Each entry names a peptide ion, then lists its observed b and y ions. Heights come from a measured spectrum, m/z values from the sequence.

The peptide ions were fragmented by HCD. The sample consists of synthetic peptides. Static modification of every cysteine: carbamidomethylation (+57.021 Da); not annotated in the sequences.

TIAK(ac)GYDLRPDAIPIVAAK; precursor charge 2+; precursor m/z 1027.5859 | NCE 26
147.113, 18 (y1)
215.139, 8 (b2)
218.150, 25 (y2)
286.176, 7 (b3)
289.187, 43 (y3)
388.255, 24 (y4)
598.392, 61 (y6)
632.393, 9 (y12^2+)
728.893, 11 (b13^2+)
777.420, 23 (b14^2+)
782.513, 12 (y8)
791.393, 12 (b7)
833.962, 27 (b15^2+)
883.496, 10 (b16^2+)
919.015, 23 (b17^2+)
920.520, 36 (y17^2+)
1150.694, 9 (y11)
1263.778, 34 (y12)
1272.658, 27 (b11)
1456.779, 100 (b13)
1666.916, 11 (b15)
1765.985, 20 (b16)

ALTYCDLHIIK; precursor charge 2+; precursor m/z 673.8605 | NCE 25
147.113, 15 (y1)
185.128, 31 (b2)
260.197, 14 (y2)
286.176, 19 (b3)
373.281, 11 (y3)
449.744, 4 (y7^2+)
510.340, 8 (y4)
531.276, 21 (y8^2+)
544.266, 2 (b9^2+)
581.800, 100 (y9^2+)
623.424, 6 (y5)
638.342, 21 (y10^2+)
738.451, 16 (y6)
898.482, 42 (y7)
974.440, 8 (b8)
1061.545, 43 (y8)
1087.524, 12 (b9)
1162.593, 52 (y9)
1200.608, 15 (b10)

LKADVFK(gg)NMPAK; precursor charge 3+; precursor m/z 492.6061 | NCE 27
147.113, 35 (y1)
218.150, 30 (y2)
242.186, 20 (b2)
313.223, 2 (b3)
315.203, 100 (y3)
337.697, 2 (b6^2+)
401.716, 14 (y6^2+)
428.250, 18 (b4)
446.243, 27 (y4)
458.766, 8 (b7^2+)
475.250, 30 (y7^2+)
515.788, 8 (b8^2+)
524.784, 17 (y8^2+)
527.319, 31 (b5)
560.286, 70 (y5)
581.308, 9 (b9^2+)
582.297, 7 (y9^2+)
617.816, 31 (y10^2+)
665.353, 3 (b11^2+)
674.387, 26 (b6)
681.864, 62 (y11^2+)
916.525, 3 (b7)
949.492, 13 (y7)
1030.568, 7 (b8)

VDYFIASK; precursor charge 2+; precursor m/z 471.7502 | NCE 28
147.113, 3 (y1)
215.103, 47 (b2)
234.145, 13 (y2)
305.182, 25 (y3)
364.703, 7 (y6^2+)
378.166, 7 (b3)
418.266, 27 (y4)
525.234, 2 (b4)
565.334, 35 (y5)
728.398, 100 (y6)
843.425, 89 (y7)